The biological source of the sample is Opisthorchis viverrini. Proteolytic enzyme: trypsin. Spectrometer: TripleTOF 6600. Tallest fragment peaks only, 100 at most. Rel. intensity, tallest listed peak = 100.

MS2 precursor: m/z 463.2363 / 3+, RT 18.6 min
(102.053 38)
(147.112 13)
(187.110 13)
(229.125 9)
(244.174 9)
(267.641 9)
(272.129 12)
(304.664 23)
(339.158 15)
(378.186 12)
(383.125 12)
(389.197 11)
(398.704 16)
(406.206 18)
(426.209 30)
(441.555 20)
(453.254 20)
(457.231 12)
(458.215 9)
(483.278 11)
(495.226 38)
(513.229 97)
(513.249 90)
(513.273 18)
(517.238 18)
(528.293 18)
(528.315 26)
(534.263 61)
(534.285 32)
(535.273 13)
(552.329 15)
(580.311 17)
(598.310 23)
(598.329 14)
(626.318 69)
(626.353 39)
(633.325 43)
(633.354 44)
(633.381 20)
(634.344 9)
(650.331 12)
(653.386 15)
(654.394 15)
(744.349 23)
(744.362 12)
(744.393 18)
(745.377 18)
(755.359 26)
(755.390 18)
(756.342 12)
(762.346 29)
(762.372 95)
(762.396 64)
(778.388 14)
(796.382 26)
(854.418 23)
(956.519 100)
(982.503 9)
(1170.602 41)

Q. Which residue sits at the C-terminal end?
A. K, lysine.

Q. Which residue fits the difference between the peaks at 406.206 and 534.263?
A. Taking the difference yields 128.057, in agreement with glutamine (Q), residue mass 128.059.

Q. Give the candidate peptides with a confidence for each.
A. RGPDSIEVQQMK (0.99)

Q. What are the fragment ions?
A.
147.112 → y1
267.641 → y4(2+)
304.664 → b6-H2O(2+)
378.186 → b7(2+)
406.206 → y3
426.209 → b4
457.231 → p-H2O(3+)
495.226 → b5-H2O
513.249 → b5
517.238 → y4-NH3
534.263 → y4
598.329 → a6
626.318 → b6
744.362 → y6-H2O
755.359 → b7
762.372 → y6
982.503 → b9

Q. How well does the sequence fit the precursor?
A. The calculated m/z equals 463.2381; accordingly, the error equals -3.9 ppm.

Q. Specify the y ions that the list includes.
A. y1, y3, y4 and y6.

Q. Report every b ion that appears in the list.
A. b4, b5, b6, b7 and b9.